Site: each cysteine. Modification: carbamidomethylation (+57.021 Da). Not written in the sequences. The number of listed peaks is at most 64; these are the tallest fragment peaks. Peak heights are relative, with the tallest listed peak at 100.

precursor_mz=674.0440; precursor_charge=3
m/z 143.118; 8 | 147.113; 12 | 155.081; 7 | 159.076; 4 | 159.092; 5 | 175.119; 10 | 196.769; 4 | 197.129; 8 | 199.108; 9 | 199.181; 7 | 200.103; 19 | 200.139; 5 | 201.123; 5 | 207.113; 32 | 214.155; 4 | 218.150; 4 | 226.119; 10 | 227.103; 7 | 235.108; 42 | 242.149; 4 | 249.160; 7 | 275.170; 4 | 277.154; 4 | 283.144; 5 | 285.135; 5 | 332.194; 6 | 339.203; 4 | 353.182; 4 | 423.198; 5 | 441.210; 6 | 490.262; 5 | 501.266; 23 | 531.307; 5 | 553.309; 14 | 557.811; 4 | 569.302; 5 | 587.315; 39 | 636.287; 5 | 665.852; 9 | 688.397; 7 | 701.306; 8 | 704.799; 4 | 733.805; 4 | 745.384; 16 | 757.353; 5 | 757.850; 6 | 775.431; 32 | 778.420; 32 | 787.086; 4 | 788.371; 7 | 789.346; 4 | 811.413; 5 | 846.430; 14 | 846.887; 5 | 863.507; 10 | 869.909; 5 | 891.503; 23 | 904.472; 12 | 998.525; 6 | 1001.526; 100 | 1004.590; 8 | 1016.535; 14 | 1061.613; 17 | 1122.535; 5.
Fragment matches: y1+ (147.113); a2+ (159.076); y2-H2O+ (200.139); y2-NH3+ (201.123); y2+ (218.150); y3+ (275.170); y4+ (332.194); internal LPQ (339.203); b4-NH3+ (423.198); internal PGTGGA (441.210); y6+ (490.262); b10++ (531.307); b5+ (553.309); y7-H2O+ (569.302); y7+ (587.315); y9+ (745.384); b7+ (778.420); y10+ (846.430); a8+ (863.507); b8+ (891.503); y12-H2O+ (998.525); b9+ (1004.590); y12+ (1016.535); b10+ (1061.613)
Best match: GERPLPQILGLTASPGTGGAK
P(correct): 99%
Mods: none; Chemical formula: C88H150N26O28; Monoisotopic mass: 2019.1113 Da; Precursor mass error: -0.6 ppm; Share of listed intensity explained: 37%; Cleavages seen: 13 of 20; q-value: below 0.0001; Protein: RNA helicase (dhx58, A0A8C4NUI7); Residues: 160-180; Taxon: Dicentrarchus labrax

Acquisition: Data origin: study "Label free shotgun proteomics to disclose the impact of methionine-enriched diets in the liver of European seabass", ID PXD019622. The sample was obtained from Dicentrarchus labrax. Protease for the digest: trypsin. Data acquired on Q Exactive.